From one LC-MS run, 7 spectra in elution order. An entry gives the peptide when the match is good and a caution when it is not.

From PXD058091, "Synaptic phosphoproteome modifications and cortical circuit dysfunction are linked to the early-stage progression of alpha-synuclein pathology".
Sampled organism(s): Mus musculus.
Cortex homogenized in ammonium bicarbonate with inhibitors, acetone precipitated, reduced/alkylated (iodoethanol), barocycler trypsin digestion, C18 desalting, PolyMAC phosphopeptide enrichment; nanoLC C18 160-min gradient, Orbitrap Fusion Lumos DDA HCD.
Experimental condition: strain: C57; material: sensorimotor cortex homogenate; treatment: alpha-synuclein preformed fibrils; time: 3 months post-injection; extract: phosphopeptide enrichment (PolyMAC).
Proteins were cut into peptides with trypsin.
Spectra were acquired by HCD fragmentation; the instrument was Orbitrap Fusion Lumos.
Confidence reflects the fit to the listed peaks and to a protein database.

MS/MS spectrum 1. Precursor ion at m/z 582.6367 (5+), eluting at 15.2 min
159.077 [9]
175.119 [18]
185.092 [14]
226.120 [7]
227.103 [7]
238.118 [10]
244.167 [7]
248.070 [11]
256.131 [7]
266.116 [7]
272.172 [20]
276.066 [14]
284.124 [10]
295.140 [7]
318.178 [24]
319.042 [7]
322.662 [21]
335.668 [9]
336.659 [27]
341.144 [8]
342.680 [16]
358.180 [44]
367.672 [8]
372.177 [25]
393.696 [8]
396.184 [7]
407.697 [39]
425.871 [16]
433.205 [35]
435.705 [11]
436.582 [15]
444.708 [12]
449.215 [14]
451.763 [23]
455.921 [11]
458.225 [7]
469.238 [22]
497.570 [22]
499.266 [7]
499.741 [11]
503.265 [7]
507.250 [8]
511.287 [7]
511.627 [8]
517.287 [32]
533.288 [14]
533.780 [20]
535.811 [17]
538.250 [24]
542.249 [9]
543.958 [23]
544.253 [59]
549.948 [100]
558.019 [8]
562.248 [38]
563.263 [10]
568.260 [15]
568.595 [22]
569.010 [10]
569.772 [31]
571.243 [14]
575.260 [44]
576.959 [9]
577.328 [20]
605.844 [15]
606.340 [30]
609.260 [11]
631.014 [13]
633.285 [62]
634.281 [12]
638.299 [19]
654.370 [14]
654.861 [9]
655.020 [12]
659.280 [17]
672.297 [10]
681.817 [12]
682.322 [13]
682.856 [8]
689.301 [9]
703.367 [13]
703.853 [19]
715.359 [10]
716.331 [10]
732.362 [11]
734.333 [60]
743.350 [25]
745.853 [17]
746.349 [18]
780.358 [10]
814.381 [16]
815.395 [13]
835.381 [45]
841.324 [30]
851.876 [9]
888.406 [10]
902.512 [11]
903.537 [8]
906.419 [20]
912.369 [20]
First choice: DC(cam)NSC(cam)GDHFNPDGASHGGPQDTDRHR - 0.90
Matched peaks: 175.119 y1, 248.070 a2, 276.066 b2, 342.680 y5 2+, 425.871 y11 3+, 497.570 y14 3+, 568.260 y16 3+, 568.595 y16 3+ M+1, 569.772 y10 2+, 638.299 y11 2+, 681.817 y12 2+, 682.322 y12 2+ M+1, 745.853 y14 2+, 746.349 y14 2+ M+1, 851.876 y16 2+

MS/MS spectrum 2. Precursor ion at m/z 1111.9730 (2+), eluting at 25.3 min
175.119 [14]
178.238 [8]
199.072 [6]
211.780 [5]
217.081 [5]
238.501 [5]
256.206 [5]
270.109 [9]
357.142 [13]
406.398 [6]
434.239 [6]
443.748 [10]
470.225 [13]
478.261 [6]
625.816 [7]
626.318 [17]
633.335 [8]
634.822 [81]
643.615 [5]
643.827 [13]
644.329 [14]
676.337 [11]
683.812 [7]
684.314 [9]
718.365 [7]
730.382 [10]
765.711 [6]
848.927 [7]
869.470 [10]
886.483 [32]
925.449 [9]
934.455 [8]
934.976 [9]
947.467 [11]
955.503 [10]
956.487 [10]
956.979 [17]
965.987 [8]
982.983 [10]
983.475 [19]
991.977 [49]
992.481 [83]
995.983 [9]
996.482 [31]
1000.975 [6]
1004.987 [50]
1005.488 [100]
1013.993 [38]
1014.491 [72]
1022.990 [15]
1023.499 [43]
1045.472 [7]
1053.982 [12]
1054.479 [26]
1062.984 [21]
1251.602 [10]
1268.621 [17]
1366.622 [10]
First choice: DTASLSTT(ph)PSES(ph)PRAQATSR - 0.55 or DTAS(ph)LSTTPSES(ph)PRAQATSR - 0.15 or DTASLS(ph)TTPSES(ph)PRAQATSR - 0.10
The doubt is over which residue is modified.
Matched peaks, taking the likeliest candidate: 175.119 y1, 199.072 b2-H2O, 217.081 b2, 270.109 b3-H2O, 357.142 b4-H2O, 434.239 y4, 470.225 b5-H2O, 633.335 y6, 634.822 y12-H3PO4 2+, 683.812 y12 2+, 684.314 y12 2+ M+1, 869.470 y8-NH3, 886.483 y8, 955.503 y9-H3PO4, 1005.488 y19-H3PO4 2+, 1062.984 precursor-H3PO4 2+, 1268.621 y12-H3PO4, 1366.622 y12

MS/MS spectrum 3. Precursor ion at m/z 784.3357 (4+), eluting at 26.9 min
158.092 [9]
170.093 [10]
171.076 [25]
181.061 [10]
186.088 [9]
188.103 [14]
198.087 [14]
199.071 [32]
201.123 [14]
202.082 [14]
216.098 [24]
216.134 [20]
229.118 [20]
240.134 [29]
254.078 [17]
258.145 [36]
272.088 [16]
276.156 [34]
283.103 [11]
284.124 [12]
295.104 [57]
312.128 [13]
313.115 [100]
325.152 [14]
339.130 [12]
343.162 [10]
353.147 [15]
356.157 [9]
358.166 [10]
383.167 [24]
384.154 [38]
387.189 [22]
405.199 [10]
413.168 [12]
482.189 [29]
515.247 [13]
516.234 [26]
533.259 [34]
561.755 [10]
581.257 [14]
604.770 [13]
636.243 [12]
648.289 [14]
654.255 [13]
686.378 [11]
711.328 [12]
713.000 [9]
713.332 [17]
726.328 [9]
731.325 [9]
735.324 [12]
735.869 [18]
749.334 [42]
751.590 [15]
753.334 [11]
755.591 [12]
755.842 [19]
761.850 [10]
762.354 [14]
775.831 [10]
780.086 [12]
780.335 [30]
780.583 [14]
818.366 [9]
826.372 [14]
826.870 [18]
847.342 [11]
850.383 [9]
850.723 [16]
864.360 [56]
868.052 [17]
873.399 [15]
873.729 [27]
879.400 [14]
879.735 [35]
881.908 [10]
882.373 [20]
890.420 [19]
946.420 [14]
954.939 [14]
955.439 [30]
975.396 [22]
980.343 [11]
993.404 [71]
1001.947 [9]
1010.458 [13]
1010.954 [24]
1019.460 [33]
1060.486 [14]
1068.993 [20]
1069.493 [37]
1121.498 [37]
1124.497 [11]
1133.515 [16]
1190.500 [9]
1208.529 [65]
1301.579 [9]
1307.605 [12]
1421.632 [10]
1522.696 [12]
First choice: QSNASS(ph)DVEVEEKETNVSKEDTDQEEK - 0.65 or QSNAS(ph)SDVEVEEKETNVSKEDTDQEEK - 0.30
The doubt is over which residue is modified.
Matched peaks, taking the likeliest candidate: 158.092 internal-NA-CO, 186.088 internal-NA, 188.103 a2, 198.087 b2-H2O, 199.071 b2-NH3, 201.123 internal-VE-CO, 202.082 internal-SN, 216.098 b2, 216.134 internal-SK, 229.118 internal-VE, 258.145 y2-H2O, 276.156 y2, 312.128 b3-H2O, 313.115 b3-NH3, 383.167 b4-H2O, 384.154 b4-NH3, 387.189 y3-H2O, 405.199 y3, 515.247 y4-H2O, 516.234 y4-NH3, 533.259 y4, 604.770 y10 2+, 648.289 y5, 711.328 y12 2+, 713.000 y18 3+, 713.332 y18 3+ M+1, 731.325 y6-H2O, 749.334 y6, 753.334 y13-NH3 2+, 761.850 y13 2+, 762.354 y13 2+ M+1, 780.086 precursor-NH3 4+, 780.335 precursor-NH3 4+ M+1, 780.583 precursor-NH3 4+ M+2, 826.372 y14 2+, 826.870 y14 2+ M+1, 847.342 y7-NH3, 864.360 y7, 881.908 y15-NH3 2+, 890.420 y15 2+, 946.420 y16-NH3 2+, 954.939 y16 2+, 955.439 y16 2+ M+1, 975.396 y8-H2O, 980.343 b9-H2O, 993.404 y8, 1010.458 y17-H2O 2+, 1010.954 y17-NH3 2+, 1019.460 y17 2+, 1060.486 y18-NH3 2+, 1068.993 y18 2+, 1069.493 y18 2+ M+1, 1121.498 y9, 1133.515 y19 2+, 1208.529 y10, 1307.605 y11, 1421.632 y12, 1522.696 y13

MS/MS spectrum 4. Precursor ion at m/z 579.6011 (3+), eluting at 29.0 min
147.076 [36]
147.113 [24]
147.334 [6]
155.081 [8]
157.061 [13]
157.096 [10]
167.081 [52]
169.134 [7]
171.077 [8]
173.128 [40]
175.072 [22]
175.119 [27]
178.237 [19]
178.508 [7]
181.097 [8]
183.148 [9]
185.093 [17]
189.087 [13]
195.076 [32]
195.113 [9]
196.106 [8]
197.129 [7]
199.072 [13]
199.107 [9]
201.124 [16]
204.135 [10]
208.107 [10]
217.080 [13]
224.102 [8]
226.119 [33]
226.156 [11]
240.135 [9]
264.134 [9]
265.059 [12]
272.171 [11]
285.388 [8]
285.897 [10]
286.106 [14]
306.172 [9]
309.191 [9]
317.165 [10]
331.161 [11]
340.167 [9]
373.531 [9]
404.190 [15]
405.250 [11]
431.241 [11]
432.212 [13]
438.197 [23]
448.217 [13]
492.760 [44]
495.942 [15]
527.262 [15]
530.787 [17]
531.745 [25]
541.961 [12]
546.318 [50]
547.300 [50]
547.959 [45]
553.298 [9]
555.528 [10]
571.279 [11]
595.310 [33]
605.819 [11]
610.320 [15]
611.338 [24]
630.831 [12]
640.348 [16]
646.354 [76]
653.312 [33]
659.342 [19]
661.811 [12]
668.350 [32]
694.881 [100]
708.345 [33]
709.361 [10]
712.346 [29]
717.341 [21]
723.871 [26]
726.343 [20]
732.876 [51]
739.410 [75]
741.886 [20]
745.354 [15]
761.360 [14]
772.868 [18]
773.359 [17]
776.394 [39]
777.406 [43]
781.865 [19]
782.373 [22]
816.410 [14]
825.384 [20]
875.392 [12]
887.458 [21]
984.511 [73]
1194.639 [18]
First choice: SSEEDLRT(ph)PPRPVSS - 0.90
Matched peaks: 147.076 a2, 157.061 b2-H2O, 175.072 b2, 286.106 b3-H2O, 546.318 y10-H3PO4 2+, 595.310 y10 2+, 668.350 y12-H3PO4 2+, 708.345 y12-H2O 2+, 717.341 y12 2+, 723.871 b13-H3PO4 2+, 732.876 y13-H3PO4 2+, 739.410 y7, 773.359 y13-NH3 2+, 776.394 y14-H3PO4 2+, 781.865 y13 2+, 782.373 y13 2+ M+1, 825.384 y14 2+

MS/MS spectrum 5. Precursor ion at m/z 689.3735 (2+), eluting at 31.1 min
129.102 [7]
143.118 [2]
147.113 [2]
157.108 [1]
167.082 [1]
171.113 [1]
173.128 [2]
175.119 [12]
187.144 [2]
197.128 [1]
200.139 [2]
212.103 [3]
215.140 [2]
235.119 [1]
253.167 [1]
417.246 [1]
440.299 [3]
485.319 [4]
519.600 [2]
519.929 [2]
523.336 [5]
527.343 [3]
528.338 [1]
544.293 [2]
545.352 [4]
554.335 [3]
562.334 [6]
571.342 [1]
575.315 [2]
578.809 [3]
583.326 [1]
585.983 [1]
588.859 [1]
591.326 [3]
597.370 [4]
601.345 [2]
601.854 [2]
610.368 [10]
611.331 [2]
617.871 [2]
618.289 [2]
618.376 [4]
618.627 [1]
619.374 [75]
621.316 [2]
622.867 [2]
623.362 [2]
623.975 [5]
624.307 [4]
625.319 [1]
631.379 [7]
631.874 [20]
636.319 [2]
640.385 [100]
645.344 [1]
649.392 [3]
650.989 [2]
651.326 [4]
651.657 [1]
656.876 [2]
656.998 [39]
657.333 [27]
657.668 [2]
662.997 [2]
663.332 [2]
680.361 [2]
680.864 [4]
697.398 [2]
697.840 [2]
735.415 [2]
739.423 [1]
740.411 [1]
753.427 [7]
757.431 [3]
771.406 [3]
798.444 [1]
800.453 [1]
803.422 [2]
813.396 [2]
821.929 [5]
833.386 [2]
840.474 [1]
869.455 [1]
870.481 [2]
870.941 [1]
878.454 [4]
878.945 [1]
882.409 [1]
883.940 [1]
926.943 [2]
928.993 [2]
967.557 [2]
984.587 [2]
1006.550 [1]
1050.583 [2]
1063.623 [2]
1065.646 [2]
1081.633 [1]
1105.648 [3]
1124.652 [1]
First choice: GILRT(ph)PDTIRR - 0.85 or GILRTPDT(ph)IRR - 0.15
The doubt is over which residue is modified.
Matched peaks, taking the likeliest candidate: 143.118 a2, 157.108 y1-H2O, 171.113 b2, 175.119 y1, 440.299 b4, 523.336 b5-H3PO4, 527.343 y4-H2O, 545.352 y4, 621.316 b5, 640.385 precursor-H3PO4 2+, 680.361 precursor-H2O 2+, 680.864 precursor-NH3 2+, 735.415 b7-H3PO4, 739.423 y6-H2O, 740.411 y6-NH3, 757.431 y6, 833.386 b7, 840.474 y7-H3PO4, 1105.648 b10-H3PO4

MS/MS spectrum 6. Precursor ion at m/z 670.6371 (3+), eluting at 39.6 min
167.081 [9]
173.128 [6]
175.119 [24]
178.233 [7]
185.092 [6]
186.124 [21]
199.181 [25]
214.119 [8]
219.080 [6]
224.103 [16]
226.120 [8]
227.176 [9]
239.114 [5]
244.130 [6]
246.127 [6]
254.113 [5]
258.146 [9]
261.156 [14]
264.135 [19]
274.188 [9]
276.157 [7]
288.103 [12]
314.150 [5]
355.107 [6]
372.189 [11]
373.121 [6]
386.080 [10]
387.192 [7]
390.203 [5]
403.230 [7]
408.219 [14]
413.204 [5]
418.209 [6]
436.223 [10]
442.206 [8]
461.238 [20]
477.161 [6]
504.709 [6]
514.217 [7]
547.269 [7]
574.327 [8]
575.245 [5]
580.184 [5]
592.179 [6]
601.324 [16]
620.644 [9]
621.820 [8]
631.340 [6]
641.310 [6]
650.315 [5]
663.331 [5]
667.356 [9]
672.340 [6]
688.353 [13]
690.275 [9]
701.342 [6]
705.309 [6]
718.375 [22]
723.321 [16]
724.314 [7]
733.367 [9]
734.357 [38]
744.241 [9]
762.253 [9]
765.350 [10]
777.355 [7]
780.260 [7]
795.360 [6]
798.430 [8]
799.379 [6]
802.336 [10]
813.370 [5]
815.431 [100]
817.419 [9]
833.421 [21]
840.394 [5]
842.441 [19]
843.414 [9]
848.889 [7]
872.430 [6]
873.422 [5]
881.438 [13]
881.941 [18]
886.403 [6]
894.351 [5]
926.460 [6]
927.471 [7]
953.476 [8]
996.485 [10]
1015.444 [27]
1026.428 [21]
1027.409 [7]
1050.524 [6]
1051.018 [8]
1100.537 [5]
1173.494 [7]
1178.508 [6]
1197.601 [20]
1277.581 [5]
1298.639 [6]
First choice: GHS(ph)ETSTLSSQPSIDEVR - 0.55 or GHSET(ph)STLSSQPSIDEVR - 0.20 or GHSETS(ph)TLSSQPSIDEVR - 0.05
The doubt is over which residue is modified.
Matched peaks, taking the likeliest candidate: 175.119 y1, 274.188 y2, 403.230 y3, 408.219 y7 2+, 413.204 internal-PSID, 592.179 b5, 631.340 y5, 690.275 b13 2+, 701.342 y6-NH3, 718.375 y6, 762.253 b7-H2O, 780.260 b7, 795.360 b8-H3PO4, 815.431 y7, 926.460 y8-NH3, 927.471 y8-NH3 M+1, 1100.537 y10-NH3

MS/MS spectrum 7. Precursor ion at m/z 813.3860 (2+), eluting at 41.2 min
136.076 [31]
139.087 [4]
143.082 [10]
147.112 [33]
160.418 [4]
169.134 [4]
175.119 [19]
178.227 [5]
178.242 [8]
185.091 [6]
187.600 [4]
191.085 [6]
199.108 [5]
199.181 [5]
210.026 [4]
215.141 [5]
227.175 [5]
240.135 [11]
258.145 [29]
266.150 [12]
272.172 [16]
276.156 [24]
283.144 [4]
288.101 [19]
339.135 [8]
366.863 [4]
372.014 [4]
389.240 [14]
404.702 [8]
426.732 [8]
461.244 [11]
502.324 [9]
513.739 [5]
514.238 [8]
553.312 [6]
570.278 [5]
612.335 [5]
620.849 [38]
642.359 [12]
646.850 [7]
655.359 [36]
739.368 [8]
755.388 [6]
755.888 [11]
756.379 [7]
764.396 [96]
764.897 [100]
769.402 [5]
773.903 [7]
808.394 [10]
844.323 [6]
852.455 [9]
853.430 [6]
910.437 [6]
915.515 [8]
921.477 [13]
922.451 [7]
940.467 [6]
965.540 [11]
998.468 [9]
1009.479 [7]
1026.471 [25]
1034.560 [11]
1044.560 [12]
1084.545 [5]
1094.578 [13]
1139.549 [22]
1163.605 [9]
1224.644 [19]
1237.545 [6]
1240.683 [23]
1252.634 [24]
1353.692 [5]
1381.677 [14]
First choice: SMS(ph)PVERQELLEK - 0.98
Matched peaks: 147.112 y1, 191.085 a2, 199.181 internal-LL-CO, 227.175 internal-LL, 258.145 y2-H2O, 276.156 y2, 288.101 b3-H3PO4, 389.240 y3, 502.324 y4, 513.739 b9-H3PO4 2+, 570.278 b10-H3PO4 2+, 612.335 y10-NH3 2+, 620.849 y10 2+, 655.359 y11-H3PO4 2+, 764.396 precursor-H3PO4 2+, 764.897 precursor-H3PO4 2+ M+1, 915.515 y7, 1026.471 b9-H3PO4, 1044.560 y8, 1139.549 b10-H3PO4, 1237.545 b10, 1240.683 y10, 1252.634 b11-H3PO4, 1381.677 b12-H3PO4